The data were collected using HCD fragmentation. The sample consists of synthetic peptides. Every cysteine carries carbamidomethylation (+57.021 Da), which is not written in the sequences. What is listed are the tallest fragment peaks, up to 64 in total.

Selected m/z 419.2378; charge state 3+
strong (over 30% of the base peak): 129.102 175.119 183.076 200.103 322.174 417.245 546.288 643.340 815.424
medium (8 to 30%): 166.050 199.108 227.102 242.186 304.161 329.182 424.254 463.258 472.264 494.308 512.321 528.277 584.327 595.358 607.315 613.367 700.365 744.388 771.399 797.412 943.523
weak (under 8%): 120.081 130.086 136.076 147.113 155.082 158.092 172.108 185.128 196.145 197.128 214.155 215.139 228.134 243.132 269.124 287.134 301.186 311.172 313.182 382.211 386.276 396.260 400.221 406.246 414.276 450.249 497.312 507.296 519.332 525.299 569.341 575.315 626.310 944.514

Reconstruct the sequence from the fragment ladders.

The precursor m/z of 419.2378 at charge 3+ translates to a neutral mass of 1254.692 Da.

y series, reading in from the C-terminus, initial value water plus a proton (19.018):
y1 175.119: +156.101 = R
y2 304.161: +129.042 = E
y3 417.245: +113.084 = L/I
y4 546.288: +129.043 = E
y5 643.340: +97.052 = P
y6 744.388: +101.048 = T
y7 815.424: +71.036 = A
y8 943.523: +128.099 = K
End of the y ladder to MH+: 312.18 = residues not identified by this step

b series (read from the N-terminus; start 1.007, a proton):
b2 200.103: +199.096 = maybe A + Q; order not shown
b? 512.321: +312.218 = perhaps R + R
b? 613.367: +101.046 = T

From b 200.103, y 943.523 and the neutral mass: 113.08 = L/I

These steps get as far as [199.096 Da]LKATPELER, leaving the gaps open. L = Leu or Ile.

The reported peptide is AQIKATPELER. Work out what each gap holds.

AQ weighs 199.096, for the gap of 199.096.
Total: 1254.693 Da calculated, 1254.692 Da from the precursor.

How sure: 99%
Peak assignments:
175.12  y1
304.16  y2
417.25  y3
546.29  y4
643.34  y5
322.17  y5++
744.39  y6
815.42  y7
943.52  y8
472.26  y8++
200.10  b2
512.32  b5
613.37  b6
158.09  y1-NH3
287.13  y2-NH3
400.22  y3-NH3
528.28  y4-H2O
626.31  y5-NH3
797.41  y7-H2O
463.26  y8-H2O++
584.33  y10-NH3++
183.08  b2-NH3
424.25  b4-NH3
494.31  b5-H2O
595.36  b6-H2O
172.11  a2
199.11  int TP
215.14  int EL-CO
227.10  int PE
242.19  int IK
243.13  int EL
301.19  int KAT